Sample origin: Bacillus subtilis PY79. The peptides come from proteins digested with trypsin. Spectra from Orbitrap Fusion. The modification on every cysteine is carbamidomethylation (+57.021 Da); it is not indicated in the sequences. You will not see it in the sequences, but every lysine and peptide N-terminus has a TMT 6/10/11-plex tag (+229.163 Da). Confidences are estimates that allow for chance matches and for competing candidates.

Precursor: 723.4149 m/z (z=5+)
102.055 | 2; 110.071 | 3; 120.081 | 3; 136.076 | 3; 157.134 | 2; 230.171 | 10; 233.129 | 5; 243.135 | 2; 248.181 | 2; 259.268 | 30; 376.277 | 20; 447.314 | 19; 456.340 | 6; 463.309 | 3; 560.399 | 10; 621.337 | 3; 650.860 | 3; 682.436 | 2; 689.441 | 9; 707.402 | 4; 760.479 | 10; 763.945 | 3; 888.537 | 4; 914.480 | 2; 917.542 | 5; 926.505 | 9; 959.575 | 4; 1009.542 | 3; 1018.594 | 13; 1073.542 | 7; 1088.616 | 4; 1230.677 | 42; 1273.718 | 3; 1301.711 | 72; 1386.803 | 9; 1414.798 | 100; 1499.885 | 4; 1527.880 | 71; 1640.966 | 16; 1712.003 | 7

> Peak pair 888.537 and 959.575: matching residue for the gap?
It works out to 71.038, which fits alanine (A) (residue mass 71.037).

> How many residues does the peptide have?
29 amino acid residues.

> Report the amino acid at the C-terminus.
K (lysine).

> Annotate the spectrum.
376.28,y1 +K
447.31,y2 +A
560.40,y3 +L
689.44,y4 +E
760.48,y5 +A
888.54,y6 +Q
959.58,y7 +A
1088.62,y8 +E
917.54,b4
1018.59,b5 +T
1230.68,b7 +PD
1301.71,b8 +A
1414.80,b9 +L
1527.88,b10 +L
1640.97,b11 +I
1712.00,b12 +A
1273.72,a8
1386.80,a9
1499.89,a10
243.14,int(IE)
102.06,imm(E)
230.17,whole tag

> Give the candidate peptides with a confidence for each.
SKNETPDALLIASGSEVGLAIEAQAELAK (almost certain)